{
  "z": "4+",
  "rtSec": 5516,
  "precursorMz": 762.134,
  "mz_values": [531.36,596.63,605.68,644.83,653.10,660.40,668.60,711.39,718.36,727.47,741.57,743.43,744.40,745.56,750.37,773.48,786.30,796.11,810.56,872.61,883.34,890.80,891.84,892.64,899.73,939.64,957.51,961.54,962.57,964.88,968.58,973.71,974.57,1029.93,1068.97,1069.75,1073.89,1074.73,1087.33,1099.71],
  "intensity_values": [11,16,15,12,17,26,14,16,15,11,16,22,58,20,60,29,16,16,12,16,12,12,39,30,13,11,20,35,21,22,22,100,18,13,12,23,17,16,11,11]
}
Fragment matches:
y(4) 531.36
y(5) +E 660.40
y(6) +I 773.48
y(7) +V 872.61
y(13) 2+ 810.56
y(15) 2+ +YY 973.71
y(16) 2+ +I 1029.93
y(17) 2+ +S 1073.89
b(9) 786.30
b(12) +LSI 1099.71
b(20) 2+ 1087.33
b(11)-H2O 968.58
b(17) 2+ or y(14) 2+ 891.84
Suggested sequence: TDVGGVEGALSIYYENLLDYVIENIER picked at isotope +1, 0.85; else TDVGGVEGALSIYYEN[Deamidated]LLDYVIENIER, 0.05
Deamidation and a 13C precursor both add about 1 Da.
Formula: C136H210N32O47; Calculated mass: 3043.5026 Da; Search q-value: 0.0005; Source protein: Volactin (volA, D4GU28); Protein's organism: Haloferax volcanii; Observed mass: 3044.507 Da (M+1 peak)

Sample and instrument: Sample source (organism): Haloferax volcanii. The sample: strain: H66; genotype: wild type; material: cells; extract: cytosolic fraction; medium: Hv-Ca medium with uracil; time: exponential phase (OD650 0.6-0.74). Cleavage enzyme: trypsin. MS/MS on LTQ Orbitrap Velos, fragmentation by CID. Fragment masses are of low resolution, good to about 0.5 m/z.